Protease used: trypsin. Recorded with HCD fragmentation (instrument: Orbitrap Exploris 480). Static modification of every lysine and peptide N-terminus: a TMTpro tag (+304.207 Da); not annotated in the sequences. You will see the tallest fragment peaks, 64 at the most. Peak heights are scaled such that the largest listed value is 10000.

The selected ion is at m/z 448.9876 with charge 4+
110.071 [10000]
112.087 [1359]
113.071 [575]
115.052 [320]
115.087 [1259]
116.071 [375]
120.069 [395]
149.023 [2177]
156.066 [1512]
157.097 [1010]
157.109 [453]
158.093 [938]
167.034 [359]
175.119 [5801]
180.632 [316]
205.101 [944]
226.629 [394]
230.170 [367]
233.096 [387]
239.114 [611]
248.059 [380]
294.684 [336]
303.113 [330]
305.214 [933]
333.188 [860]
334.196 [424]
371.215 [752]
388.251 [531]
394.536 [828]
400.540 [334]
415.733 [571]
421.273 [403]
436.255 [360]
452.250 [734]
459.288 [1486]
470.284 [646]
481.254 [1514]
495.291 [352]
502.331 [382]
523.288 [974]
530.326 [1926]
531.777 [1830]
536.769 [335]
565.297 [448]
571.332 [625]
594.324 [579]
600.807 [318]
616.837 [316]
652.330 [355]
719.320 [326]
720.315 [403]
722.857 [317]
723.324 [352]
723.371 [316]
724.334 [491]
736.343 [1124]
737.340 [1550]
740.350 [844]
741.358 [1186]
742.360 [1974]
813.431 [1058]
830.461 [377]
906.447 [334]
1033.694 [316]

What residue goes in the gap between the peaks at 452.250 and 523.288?
Peak-to-peak difference 71.038; matches alanine (A), residue mass 71.037.

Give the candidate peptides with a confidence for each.
M(ox)AAHTMGNATVGRR - almost certain, 99%

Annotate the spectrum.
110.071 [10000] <imm. H>
112.087 [1359] <imm. R-NH3>
113.071 [575] <unknown>
115.052 [320] <unknown>
115.087 [1259] <unknown>
116.071 [375] <unknown>
120.069 [395] <unknown>
149.023 [2177] <unknown>
156.066 [1512] <unknown>
157.097 [1010] <internal VG>
157.109 [453] <y1-H2O+>
158.093 [938] <y1-NH3+>
167.034 [359] <unknown>
175.119 [5801] <y1+>
180.632 [316] <unknown>
205.101 [944] <internal TM-CO>
226.629 [394] <unknown>
230.170 [367] <unknown>
233.096 [387] <internal TM>
239.114 [611] <internal HT>
248.059 [380] <unknown>
294.684 [336] <y5++>
303.113 [330] <internal MGN>
305.214 [933] <cleaved tag>
333.188 [860] <unknown>
334.196 [424] <unknown>
371.215 [752] <y3-NH3+>
388.251 [531] <unknown>
394.536 [828] <unknown>
400.540 [334] <y11+++>
415.733 [571] <y8++>
421.273 [403] <unknown>
436.255 [360] <unknown>
452.250 [734] <b1+>
459.288 [1486] <b2-CH4SO+>
470.284 [646] <y4-NH3+>
481.254 [1514] <y9++>
495.291 [352] <a2+>
502.331 [382] <unknown>
523.288 [974] <b2+>
530.326 [1926] <b3-CH4SO+>
531.777 [1830] <y10++>
536.769 [335] <unknown>
565.297 [448] <unknown>
571.332 [625] <y5-NH3+>
594.324 [579] <b3+>
600.807 [318] <unknown>
616.837 [316] <unknown>
652.330 [355] <unknown>
719.320 [326] <unknown>
720.315 [403] <unknown>
722.857 [317] <b12-H2O++>
723.324 [352] <unknown>
723.371 [316] <unknown>
724.334 [491] <unknown>
736.343 [1124] <unknown>
737.340 [1550] <unknown>
740.350 [844] <unknown>
741.358 [1186] <unknown>
742.360 [1974] <unknown>
813.431 [1058] <y8-NH3+>
830.461 [377] <y8+>
906.447 [334] <unknown>
1033.694 [316] <unknown>

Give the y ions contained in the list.
y1, y5, y8, y9, y10 and y11.

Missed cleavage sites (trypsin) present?
1, C-terminal to R13.

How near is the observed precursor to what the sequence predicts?
A theoretical m/z of 448.9862 puts the error at +3.1 ppm.

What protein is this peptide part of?
Lamina-associated polypeptide 2, isoform alpha (TMPO, P42166), residues 638 to 651.